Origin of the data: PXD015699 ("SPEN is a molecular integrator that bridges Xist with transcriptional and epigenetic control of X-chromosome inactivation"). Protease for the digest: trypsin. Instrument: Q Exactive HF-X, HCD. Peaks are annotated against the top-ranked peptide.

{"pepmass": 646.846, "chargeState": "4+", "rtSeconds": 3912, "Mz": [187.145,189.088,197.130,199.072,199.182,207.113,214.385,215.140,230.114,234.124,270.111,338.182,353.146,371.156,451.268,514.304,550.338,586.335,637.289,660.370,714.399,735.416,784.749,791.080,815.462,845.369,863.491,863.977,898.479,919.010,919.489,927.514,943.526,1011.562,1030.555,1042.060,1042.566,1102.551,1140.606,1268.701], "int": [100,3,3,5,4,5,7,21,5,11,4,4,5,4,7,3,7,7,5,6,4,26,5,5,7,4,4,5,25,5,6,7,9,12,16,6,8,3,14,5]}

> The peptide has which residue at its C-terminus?
That is arginine (R).

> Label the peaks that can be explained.
- 338.182: y2 +YR
- 451.268: y3 +L
- 550.338: y4 +V
- 735.416: y6 +GQ
- 898.479: y7 +Y
- 1011.562: y8 +L
- 1140.606: y9 +E
- 1268.701: y10 +K
- 863.491: y14^2+
- 927.514: y15^2+ +Q
- 1042.060: y17^2+ +TQ
- 215.140: b2 +TI
- 919.010: y15-NH3^2+
- 197.130: b2-H2O
- 187.145: a2
- 230.114: internal TQ
- 1042.566: y17^2+ 13C

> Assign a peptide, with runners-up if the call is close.
TIESATQQTDKLKELYGQVLYR (confidence 99%)

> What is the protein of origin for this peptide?
Signal recognition particle subunit SRP72 (Srp72, F8VQC1), residues 100 to 121.

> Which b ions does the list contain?
b2.

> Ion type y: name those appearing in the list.
y2, y3, y4, y6, y7, y8, y9, y10, y14, y15 and y17.

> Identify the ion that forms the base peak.
The ion a2 accounts for m/z 187.145: the first 2 residues (TI), charge 1+, minus CO.